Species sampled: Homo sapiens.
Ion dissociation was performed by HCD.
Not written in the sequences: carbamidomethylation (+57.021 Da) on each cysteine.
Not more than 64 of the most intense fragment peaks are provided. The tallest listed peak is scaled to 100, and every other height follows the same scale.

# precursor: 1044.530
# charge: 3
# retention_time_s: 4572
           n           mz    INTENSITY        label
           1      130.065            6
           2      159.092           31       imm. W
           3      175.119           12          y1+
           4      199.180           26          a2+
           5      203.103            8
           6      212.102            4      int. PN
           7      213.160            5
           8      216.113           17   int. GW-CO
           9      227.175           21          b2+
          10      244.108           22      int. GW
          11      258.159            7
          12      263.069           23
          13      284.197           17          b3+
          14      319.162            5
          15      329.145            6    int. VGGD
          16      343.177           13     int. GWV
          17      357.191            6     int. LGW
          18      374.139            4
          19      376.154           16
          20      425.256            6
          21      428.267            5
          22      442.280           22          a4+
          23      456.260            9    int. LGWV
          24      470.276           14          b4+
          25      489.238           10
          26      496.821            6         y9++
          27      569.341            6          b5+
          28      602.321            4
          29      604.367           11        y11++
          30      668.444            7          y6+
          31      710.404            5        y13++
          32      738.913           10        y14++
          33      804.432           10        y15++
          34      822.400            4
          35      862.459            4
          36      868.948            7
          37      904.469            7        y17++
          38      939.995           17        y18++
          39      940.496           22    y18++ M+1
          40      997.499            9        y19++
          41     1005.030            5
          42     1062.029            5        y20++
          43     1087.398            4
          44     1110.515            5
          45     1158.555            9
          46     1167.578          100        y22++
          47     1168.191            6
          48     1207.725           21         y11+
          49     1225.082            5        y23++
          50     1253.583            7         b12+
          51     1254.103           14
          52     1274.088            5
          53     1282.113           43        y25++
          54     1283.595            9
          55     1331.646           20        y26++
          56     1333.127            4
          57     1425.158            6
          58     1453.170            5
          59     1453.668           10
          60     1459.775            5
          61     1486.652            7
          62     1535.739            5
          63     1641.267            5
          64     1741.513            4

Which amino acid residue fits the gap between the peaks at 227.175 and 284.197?
It works out to 57.022, which fits glycine (G) (residue mass 57.021).

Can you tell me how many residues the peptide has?
Length: 30 residues.

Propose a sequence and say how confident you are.
LLGWVGGDPNEDAAEMGPDSQPARPGLLLR
P(correct): 0.99
Alternative assignments: none

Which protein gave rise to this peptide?
Phosphoribosylformylglycinamidine synthase (PFAS, O15067), residues 1166 to 1195.

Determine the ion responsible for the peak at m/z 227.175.
m/z 227.175: b2+, the first 2 residues (LL), charge 1+.

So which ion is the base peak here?
Peak m/z 1167.578 -> y22++: the last 22 residues (PNEDAAEMGPDSQPARPGLLLR), charge 2+.